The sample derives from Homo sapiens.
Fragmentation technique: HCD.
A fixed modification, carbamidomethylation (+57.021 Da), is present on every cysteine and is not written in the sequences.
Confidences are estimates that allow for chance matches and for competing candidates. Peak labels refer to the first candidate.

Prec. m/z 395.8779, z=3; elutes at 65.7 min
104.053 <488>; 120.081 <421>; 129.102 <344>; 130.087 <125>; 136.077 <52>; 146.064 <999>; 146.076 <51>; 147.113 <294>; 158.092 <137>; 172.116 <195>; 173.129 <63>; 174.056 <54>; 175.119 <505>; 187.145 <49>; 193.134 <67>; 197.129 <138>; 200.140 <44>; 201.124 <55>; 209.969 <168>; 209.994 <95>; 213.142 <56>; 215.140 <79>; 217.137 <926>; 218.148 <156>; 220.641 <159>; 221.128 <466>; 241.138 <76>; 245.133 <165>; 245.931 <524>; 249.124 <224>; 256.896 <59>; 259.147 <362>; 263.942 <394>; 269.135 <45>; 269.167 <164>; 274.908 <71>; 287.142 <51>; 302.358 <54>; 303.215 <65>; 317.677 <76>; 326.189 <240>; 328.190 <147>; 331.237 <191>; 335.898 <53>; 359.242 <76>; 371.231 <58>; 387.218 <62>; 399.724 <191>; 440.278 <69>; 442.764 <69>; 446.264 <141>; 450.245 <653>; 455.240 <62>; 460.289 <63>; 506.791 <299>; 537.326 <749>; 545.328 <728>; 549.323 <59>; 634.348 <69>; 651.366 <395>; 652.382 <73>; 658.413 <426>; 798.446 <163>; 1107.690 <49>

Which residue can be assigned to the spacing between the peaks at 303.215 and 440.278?
Difference 137.063, in line with histidine (H) (residue mass 137.059).

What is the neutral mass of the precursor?
The neutral mass is 1184.612 Da, from (m/z − 1.00728) × 3.

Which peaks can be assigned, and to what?
104.053 (immonium M), 120.081 (immonium F), 146.064 (a1), 158.092 (y1-NH3), 174.056 (b1), 175.119 (y1), 187.145 (int. LT-CO), 197.129 (int. LT-H2O), 215.140 (int. LT), 220.641 (y3(2+)), 221.128 (int. TF-CO), 249.124 (int. TF), 259.147 (a2), 269.135 (b2-H2O), 269.167 (y4(2+)), 287.142 (b2), 303.215 (y2), 317.677 (y5-NH3(2+)), 326.189 (y5(2+)), 399.724 (y6(2+)), 440.278 (y3), 450.245 (y7(2+)), 506.791 (y8(2+)), 537.326 (y4), 634.348 (y5-NH3), 651.366 (y5), 798.446 (y6)

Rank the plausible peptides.
[+42.0106]-MLTFNPHKR (confident, 99%)

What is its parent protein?
Cyclin-dependent kinase 4 (CDK4, P11802), residues 275 to 283; it is shared, with other genes numbering 1.